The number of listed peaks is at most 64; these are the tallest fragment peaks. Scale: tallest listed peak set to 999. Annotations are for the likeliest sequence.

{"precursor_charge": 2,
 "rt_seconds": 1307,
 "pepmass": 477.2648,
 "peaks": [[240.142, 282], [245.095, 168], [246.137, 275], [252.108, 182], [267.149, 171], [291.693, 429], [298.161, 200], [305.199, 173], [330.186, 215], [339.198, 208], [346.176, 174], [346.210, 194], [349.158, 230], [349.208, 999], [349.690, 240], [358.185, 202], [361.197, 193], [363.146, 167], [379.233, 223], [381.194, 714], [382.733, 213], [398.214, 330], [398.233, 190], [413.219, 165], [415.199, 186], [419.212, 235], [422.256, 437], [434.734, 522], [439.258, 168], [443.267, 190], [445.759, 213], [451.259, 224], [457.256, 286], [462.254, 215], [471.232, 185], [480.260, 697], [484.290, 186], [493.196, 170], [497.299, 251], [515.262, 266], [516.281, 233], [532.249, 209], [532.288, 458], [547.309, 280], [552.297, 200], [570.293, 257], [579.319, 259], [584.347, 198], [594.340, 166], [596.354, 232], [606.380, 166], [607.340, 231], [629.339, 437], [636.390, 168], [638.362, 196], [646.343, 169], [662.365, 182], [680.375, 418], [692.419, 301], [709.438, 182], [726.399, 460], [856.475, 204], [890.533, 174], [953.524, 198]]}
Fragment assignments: 398.214 y(3) +NHK | 596.354 y(5) +VV | 709.438 y(6) +I | 856.475 y(7) +M(+15.99) | 245.095 b(2) +PM(+15.99) | 358.185 b(3) +I | 457.256 b(4) +V | 267.149 y(2)-NH3 | 381.194 y(3)-NH3 | 480.260 y(4)-NH3 | 579.319 y(5)-NH3 | 692.419 y(6)-NH3 | 330.186 a(3) | 953.524 parent
Leading candidate: PM(+15.99)IVVNHK, 98%
Chemical formula: C42H72N12O11S; Calculated monoisotopic mass: 952.5164 Da; Bond coverage: 5 of 7; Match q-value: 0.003; Order not fixed by the main ion series: N6-K8

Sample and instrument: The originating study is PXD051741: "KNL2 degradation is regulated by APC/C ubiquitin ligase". This one is from Arabidopsis thaliana. Conditions of this sample: extract: IgG bead affinity purification, in-gel tryptic digest. The peptides result from digestion with trypsin. Spectra were acquired on maXis.